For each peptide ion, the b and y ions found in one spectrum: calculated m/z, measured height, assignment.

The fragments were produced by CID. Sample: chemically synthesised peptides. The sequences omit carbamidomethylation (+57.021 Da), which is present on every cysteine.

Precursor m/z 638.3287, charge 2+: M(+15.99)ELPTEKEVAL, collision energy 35
203.139 = 13 y2
277.085 = 19 b2
302.207 = 1 y3
390.169 = 57 b3
423.207 = 1 b7^2
443.748 = 1 y8^2
487.729 = 13 b8^2
500.290 = 4 y9^2
537.263 = 44 b9^2
559.345 = 10 y5
572.781 = 100 b10^2
588.270 = 3 b5
688.388 = 1 y6
717.312 = 22 b6
789.435 = 1 y7
845.407 = 2 b7
886.488 = 73 y8
974.450 = 10 b8
999.572 = 10 y9
1073.518 = 49 b9
1144.555 = 6 b10

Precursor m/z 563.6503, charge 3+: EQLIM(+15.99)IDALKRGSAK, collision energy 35
258.108 = 3 b2
323.703 = 2 y6^2
371.193 = 2 b3
380.245 = 1 y7^2
415.764 = 14 y8^2
473.277 = 18 y9^2
518.305 = 1 y5
529.819 = 31 y10^2
603.337 = 100 y11^2
631.312 = 1 b5
646.399 = 3 y6
659.879 = 62 y12^2
716.421 = 53 y13^2
759.484 = 1 y7
771.919 = 7 b14^2
780.451 = 4 y14^2

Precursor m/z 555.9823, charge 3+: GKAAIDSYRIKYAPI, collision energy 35
186.124 = 4 b2
229.155 = 23 y2
257.161 = 1 b3
300.192 = 2 y3
328.198 = 2 b4
441.282 = 6 b5
481.756 = 2 b9^2
512.303 = 6 y8^2
538.298 = 9 b10^2
591.350 = 1 y5
602.346 = 2 b11^2
613.332 = 5 y10^2
669.874 = 12 y11^2
683.878 = 3 b12^2
705.393 = 29 y12^2
719.396 = 16 b13^2
740.912 = 100 y13^2
1110.631 = 1 y9

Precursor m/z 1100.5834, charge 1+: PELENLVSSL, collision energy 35
340.187 = 17 b3
405.234 = 2 y4
469.229 = 52 b4
518.318 = 2 y5
583.272 = 23 b5
632.361 = 4 y6
696.356 = 90 b6
761.404 = 4 y7
795.425 = 100 b7
874.488 = 6 y8
882.457 = 39 b8
969.489 = 42 b9

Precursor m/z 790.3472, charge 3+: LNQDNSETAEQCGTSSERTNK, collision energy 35
228.134 = 1 b2
356.193 = 2 b3
411.209 = 2 y7^2
471.220 = 3 b4
490.244 = 3 y9^2
518.305 = 2 y4
570.259 = 6 y10^2
585.263 = 2 b5
634.288 = 9 y11^2
698.810 = 15 y12^2
734.379 = 12 y6
821.411 = 1 y7
849.373 = 25 y15^2
892.889 = 29 y16^2
949.911 = 44 y17^2
979.480 = 2 y9
1007.424 = 77 y18^2
1054.943 = 3 b19^2
1071.454 = 100 y19^2
1102.465 = 2 b10
1111.964 = 2 b20^2
1128.475 = 14 y20^2
1139.511 = 1 y10

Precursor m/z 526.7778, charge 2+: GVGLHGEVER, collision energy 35
157.097 = 2 b2
175.119 = 5 y1
214.119 = 11 b3
304.162 = 4 y2
327.203 = 5 b4
363.680 = 67 y6^2
403.230 = 16 y3
420.222 = 11 y7^2
439.722 = 4 b9^2
448.733 = 86 y8^2
464.262 = 44 b5
498.267 = 7 y9^2
521.283 = 3 b6
532.273 = 4 y4
589.294 = 90 y5
650.326 = 7 b7
726.353 = 100 y6
749.394 = 5 b8
839.437 = 3 y7
878.437 = 15 b9
896.458 = 16 y8